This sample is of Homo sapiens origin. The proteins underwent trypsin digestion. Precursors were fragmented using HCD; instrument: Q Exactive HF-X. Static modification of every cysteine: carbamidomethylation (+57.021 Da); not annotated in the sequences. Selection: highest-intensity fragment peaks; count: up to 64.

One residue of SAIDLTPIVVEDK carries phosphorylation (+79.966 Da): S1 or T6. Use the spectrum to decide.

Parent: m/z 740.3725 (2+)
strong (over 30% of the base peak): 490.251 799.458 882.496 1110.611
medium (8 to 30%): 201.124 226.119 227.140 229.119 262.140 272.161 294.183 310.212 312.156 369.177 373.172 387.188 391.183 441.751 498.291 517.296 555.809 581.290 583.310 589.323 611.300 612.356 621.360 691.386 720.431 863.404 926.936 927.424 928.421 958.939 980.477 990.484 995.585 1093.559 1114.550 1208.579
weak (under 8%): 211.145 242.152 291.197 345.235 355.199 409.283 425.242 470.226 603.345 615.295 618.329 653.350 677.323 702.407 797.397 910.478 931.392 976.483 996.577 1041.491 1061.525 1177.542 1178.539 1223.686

Modification at T6 explains b3 at 272.161, b4 at 387.188 and y10 at 1208.579; modification at S1 does not. With the modification at T6, the peptide reads SAIDLT(ph)PIVVEDK.

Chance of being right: 99%
Peak identities: y2 262.140 | y3 391.183 | y4 490.251 | y5 589.323 | y6 702.407 | y7 799.458 | y8 980.477 | y9 1093.559 | y10 1208.579 | b3 272.161 | b4 387.188 | b9 990.484 | y3-H2O 373.172 | y8-H3PO4 882.496 | y8-H3PO4^2 441.751 | y9-H3PO4 995.585 | y9-H3PO4^2 498.291 | y10-H3PO4 1110.611 | y10-H3PO4^2 555.809 | y11-H3PO4 1223.686 | y11-H3PO4^2 612.356 | b4-H2O 369.177 | b6-H3PO4 583.310 | precursor-H3PO4^2 691.386 | int. ID-CO 201.124 | int. PI 211.145 | int. ID 229.119 | int. PIV 310.212 | int. PIVV 409.283 | int. PIVVED 653.350